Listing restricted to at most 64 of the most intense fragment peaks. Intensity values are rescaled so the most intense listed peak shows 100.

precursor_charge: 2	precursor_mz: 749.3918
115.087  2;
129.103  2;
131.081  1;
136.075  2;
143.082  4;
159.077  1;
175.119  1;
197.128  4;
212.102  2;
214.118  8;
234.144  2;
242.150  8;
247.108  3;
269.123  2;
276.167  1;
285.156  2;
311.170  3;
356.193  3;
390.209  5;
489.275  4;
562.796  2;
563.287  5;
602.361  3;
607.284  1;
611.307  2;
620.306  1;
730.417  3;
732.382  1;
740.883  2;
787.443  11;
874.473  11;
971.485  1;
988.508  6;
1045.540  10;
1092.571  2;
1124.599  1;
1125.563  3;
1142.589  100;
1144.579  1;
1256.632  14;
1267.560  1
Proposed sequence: AAVNPGNSGGALVNTR (very strong)
PTMs: none; Molecular formula: C61H104N22O22; Monoisotopic mass: 1496.7696 Da; Error: -0.3 ppm; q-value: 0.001; Measured neutral mass: 1496.769 Da; Termini: one end was not made by the enzyme; Residues the ladder does not order: G10-A11
Peaks accounted for:
a2: 115.087
b2: 143.082
y1: 175.119
internal-NP: 212.102
internal-VN: 214.118
b3: 242.150
internal-NPG: 269.123
y2: 276.167
internal-AVN: 285.156
internal-VNP: 311.170
b4: 356.193
y3: 390.209
y4: 489.275
y12-H2O(2+): 562.796
y12-NH3(2+): 563.287
y5: 602.361
b7-NH3: 607.284
y13-NH3(2+): 620.306
y7: 730.417
precursor-NH3(2+): 740.883
y8: 787.443
y9: 874.473
y10-NH3: 971.485
y10: 988.508
y11: 1045.540
y12-NH3: 1125.563
y12: 1142.589
y13: 1256.632

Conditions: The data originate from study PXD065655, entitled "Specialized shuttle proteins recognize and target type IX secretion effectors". Origin (species): Flavobacterium johnsoniae. Cells cross-linked with DSSO, lysed in DDM, anti-GFP agarose pull-down, short SDS-PAGE stacking, in-gel trypsin digest; nanoLC C18 50 cm, Q Exactive Plus, data-dependent top-10 HCD, label-free quantification. Sample conditions: strain: CJ1827 (streptomycin-resistant derivative of ATCC 17061); material: cell lysate; medium: Casitone Yeast Extract (CYE); extract: anti-GFP co-immunoprecipitation after DSSO cross-linking. The digestion used trypsin. Run on Q Exactive Plus. Charge deconvolution was applied to those fragments whose charge was readable.